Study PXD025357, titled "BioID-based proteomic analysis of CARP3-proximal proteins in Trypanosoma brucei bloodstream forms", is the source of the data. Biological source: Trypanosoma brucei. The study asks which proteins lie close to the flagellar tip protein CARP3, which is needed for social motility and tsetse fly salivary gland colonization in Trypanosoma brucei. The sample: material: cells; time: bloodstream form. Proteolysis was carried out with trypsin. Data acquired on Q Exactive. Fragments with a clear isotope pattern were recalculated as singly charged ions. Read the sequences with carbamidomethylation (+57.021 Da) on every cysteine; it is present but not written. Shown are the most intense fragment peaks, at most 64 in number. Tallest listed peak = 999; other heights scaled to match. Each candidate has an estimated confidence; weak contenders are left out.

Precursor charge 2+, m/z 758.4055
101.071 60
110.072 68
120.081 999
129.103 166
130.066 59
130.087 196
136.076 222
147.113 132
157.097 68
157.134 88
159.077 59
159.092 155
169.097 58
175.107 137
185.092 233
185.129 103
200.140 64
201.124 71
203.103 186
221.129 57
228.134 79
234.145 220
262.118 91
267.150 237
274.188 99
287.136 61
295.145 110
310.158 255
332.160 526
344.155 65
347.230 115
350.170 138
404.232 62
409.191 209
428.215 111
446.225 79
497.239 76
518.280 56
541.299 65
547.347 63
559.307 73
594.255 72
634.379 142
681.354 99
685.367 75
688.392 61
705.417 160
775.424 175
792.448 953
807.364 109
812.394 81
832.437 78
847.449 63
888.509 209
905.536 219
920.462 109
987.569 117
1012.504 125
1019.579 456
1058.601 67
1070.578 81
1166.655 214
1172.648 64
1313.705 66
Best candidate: TTFFNISASSLISK (confident, 99%)
Chemical formula: C69H110N16O22
Theoretical neutral mass: 1514.7981 Da
Mass error: -1.1 ppm
Backbone bonds with an ion: 11 of 13
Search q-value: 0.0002
Species: Trypanosoma brucei
Order not shown by the fragments: S10-L11
Fragment ions: imm. F = 120.081, y1-H2O = 129.103, y1-NH3 = 130.087, y1 = 147.113, int(SA) = 159.077, a2 = 175.107, b2-H2O = 185.092, int(NI-CO) = 200.140, int(IS) = 201.124, b2 = 203.103, int(NI) = 228.134, y2 = 234.145, int(FN) = 262.118, int(FF-CO) = 267.150, int(FF) = 295.145, b3-H2O = 332.160, y3 = 347.230, b3 = 350.170, int(FFN) = 409.191, b4 = 497.239, y5 = 547.347, b5-NH3 = 594.255, y6 = 634.379, y7-NH3 = 688.392, y7 = 705.417, y8-NH3 = 775.424, y8 = 792.448, y9-NH3 = 888.509, y9 = 905.536, y10 = 1019.579, y11 = 1166.655, y12 = 1313.705